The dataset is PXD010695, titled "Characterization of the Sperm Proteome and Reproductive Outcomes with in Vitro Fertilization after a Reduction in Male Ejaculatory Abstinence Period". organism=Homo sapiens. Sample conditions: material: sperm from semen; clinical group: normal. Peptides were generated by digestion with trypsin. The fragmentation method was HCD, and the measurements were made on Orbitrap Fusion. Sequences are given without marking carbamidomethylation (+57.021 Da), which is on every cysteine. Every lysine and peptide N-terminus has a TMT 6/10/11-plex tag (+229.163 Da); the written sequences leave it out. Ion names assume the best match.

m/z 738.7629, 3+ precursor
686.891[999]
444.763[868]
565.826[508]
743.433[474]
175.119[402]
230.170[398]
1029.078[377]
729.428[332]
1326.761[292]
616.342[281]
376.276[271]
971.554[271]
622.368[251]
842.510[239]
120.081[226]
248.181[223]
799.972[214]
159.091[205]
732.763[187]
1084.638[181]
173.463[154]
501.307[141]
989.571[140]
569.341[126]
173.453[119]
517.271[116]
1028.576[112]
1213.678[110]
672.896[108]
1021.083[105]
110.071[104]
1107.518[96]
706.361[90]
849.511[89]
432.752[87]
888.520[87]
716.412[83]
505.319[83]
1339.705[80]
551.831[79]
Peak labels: y1 = 175.119, y4 = 517.271, y5 = 616.342, y6 = 729.428, y7 = 842.510, y8 = 971.554, y9 = 1084.638, y10 = 1213.678, y11 = 1326.761, b4 = 888.520, b4^2 = 444.763, b5^2 = 501.307, b6^2 = 565.826, b7^2 = 622.368, b8^2 = 686.891, b9^2 = 743.433, b10^2 = 799.972, b11^2 = 849.511, prec-H2O^3 = 732.763, whole tag = 230.170
Peptide: EKGDLELEIIVLNDR
Conf.: secure, 98%
Modifications: only the fixed ones; Monoisotopic mass: 2213.2673 Da; Matched intensity: 69%; Bonds covered: 9 of 14; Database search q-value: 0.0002; Protein match: Outer dense fiber protein 2 (ODF2, Q5BJF6); Observed mass: 2213.267 Da